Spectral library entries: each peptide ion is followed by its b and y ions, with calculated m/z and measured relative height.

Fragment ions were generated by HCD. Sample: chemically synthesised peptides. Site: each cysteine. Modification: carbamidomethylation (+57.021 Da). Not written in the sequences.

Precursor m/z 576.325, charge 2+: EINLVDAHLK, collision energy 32
147.113 : 14 [y1]
243.134 : 20 [b2]
260.197 : 16 [y2]
357.177 : 30 [b3]
397.256 : 18 [y3]
398.240 : 5 [y7++]
455.261 : 9 [y8++]
468.293 : 31 [y4]
470.261 : 7 [b4]
511.803 : 2 [y9++]
583.320 : 73 [y5]
682.388 : 100 [y6]
795.472 : 33 [y7]
909.515 : 71 [y8]
1005.536 : 2 [b9]

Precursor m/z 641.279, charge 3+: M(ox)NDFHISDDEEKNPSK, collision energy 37
147.113 : 50 [y1]
234.145 : 39 [y2]
262.086 : 21 [b2]
287.171 : 6 [y5++]
331.198 : 100 [y3]
377.113 : 19 [b3]
445.241 : 43 [y4]
473.727 : 10 [y8++]
524.181 : 17 [b4]
531.241 : 7 [y9++]
573.336 : 33 [y5]
574.757 : 23 [y10++]
661.240 : 26 [b5]
699.828 : 14 [y12++]
702.378 : 21 [y6]
774.324 : 9 [b6]
831.421 : 11 [y7]
946.448 : 14 [y8]
1061.475 : 12 [y9]
1091.410 : 8 [b9]
1148.507 : 41 [y10]
1261.591 : 12 [y11]

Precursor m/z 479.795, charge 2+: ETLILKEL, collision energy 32
132.102 : 41 [y1]
231.098 : 22 [b2]
261.145 : 8 [y2]
308.207 : 6 [y5++]
344.182 : 10 [b3]
389.239 : 98 [y3]
502.324 : 100 [y4]
615.408 : 43 [y5]
728.492 : 21 [y6]
827.487 : 10 [b7]

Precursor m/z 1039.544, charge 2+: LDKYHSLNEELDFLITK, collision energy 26
147.113 : 10 [y1]
248.160 : 72 [y2]
357.213 : 11 [b3]
361.245 : 48 [y3]
474.329 : 29 [y4]
520.277 : 50 [b4]
621.397 : 69 [y5]
657.336 : 84 [b5]
729.349 : 9 [b12++]
736.424 : 6 [y6]
744.367 : 25 [b6]
779.909 : 20 [y13++]
802.883 : 24 [b13++]
849.508 : 7 [y7]
857.452 : 29 [b7]
859.425 : 61 [b14++]
861.441 : 34 [y14++]
915.967 : 66 [b15++]
925.488 : 100 [y15++]
966.491 : 35 [b16++]
971.495 : 8 [b8]
978.551 : 19 [y8]
983.002 : 9 [y16++]
1100.537 : 18 [b9]
1107.593 : 10 [y9]
1221.636 : 30 [y10]
1229.580 : 20 [b10]
1334.720 : 27 [y11]
1342.664 : 7 [b11]
1421.752 : 43 [y12]
1457.691 : 30 [b12]
1558.811 : 20 [y13]

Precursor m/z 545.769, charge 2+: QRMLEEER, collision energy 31
175.119 : 56 [y1]
285.167 : 12 [b2]
304.162 : 100 [y2]
433.204 : 21 [y3]
481.740 : 2 [y7++]
529.292 : 2 [b4]
562.247 : 18 [y4]
658.334 : 29 [b5]
675.331 : 17 [y5]
787.377 : 81 [b6]
806.371 : 37 [y6]
916.419 : 34 [b7]

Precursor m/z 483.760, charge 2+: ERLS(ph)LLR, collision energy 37
175.119 : 100 [y1]
286.151 : 21 [b2]
288.203 : 20 [y2]
399.235 : 4 [b3]
401.287 : 18 [y3]
419.239 : 2 [y6++]
568.285 : 2 [y4]

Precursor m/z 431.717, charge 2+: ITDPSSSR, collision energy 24
175.119 : 8 [y1]
215.139 : 39 [b2]
267.138 : 16 [y5++]
324.651 : 14 [y6++]
330.166 : 15 [b3]
533.268 : 100 [y5]
648.295 : 80 [y6]
749.342 : 54 [y7]

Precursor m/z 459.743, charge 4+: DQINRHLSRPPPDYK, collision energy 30
147.113 : 16 [y1]
244.093 : 15 [b2]
310.176 : 68 [y2]
358.684 : 2 [y6++]
382.694 : 5 [b6++]
406.555 : 1 [b10+++]
439.236 : 6 [b7++]
471.257 : 6 [b12+++]
480.251 : 4 [y8++]
493.932 : 12 [y12+++]
509.599 : 100 [b13+++]
522.256 : 3 [y4]
531.627 : 37 [y13+++]
536.793 : 5 [y9++]
560.802 : 2 [b9++]
563.953 : 2 [b14+++]
605.322 : 2 [y10++]
627.321 : 1 [b5]
706.381 : 2 [b12++]
716.361 : 2 [y6]
763.895 : 10 [b13++]
764.380 : 12 [b6]

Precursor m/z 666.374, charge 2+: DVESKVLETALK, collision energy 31
147.113 : 100 [y1]
215.103 : 90 [b2]
260.197 : 77 [y2]
331.234 : 27 [y3]
344.145 : 46 [b3]
431.177 : 25 [b4]
432.282 : 41 [y4]
451.289 : 6 [y8++]
494.806 : 51 [y9++]
501.261 : 8 [b9++]
536.780 : 6 [b10++]
559.327 : 58 [y10++]
561.324 : 32 [y5]
608.861 : 39 [y11++]
658.341 : 59 [b6]
674.408 : 79 [y6]
771.425 : 13 [b7]
773.477 : 86 [y7]
900.467 : 17 [b8]
901.572 : 25 [y8]
988.604 : 69 [y9]
1001.515 : 8 [b9]
1072.552 : 30 [b10]
1117.646 : 42 [y10]
1185.636 : 15 [b11]

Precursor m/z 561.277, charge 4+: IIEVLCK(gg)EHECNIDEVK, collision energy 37
147.113 : 100 [y1]
227.175 : 56 [b2]
246.181 : 80 [y2]
356.218 : 38 [b3]
375.224 : 25 [y3]
455.286 : 12 [b4]
490.251 : 57 [y4]
572.259 : 13 [y9++]
603.335 : 20 [y5]
717.378 : 13 [y6]
757.849 : 26 [y11++]
837.864 : 44 [y12++]
877.408 : 21 [y7]
894.406 : 41 [y13++]
943.940 : 13 [y14++]
1006.451 : 20 [y8]
1008.462 : 14 [y15++]
1143.510 : 36 [y9]
1272.552 : 16 [y10]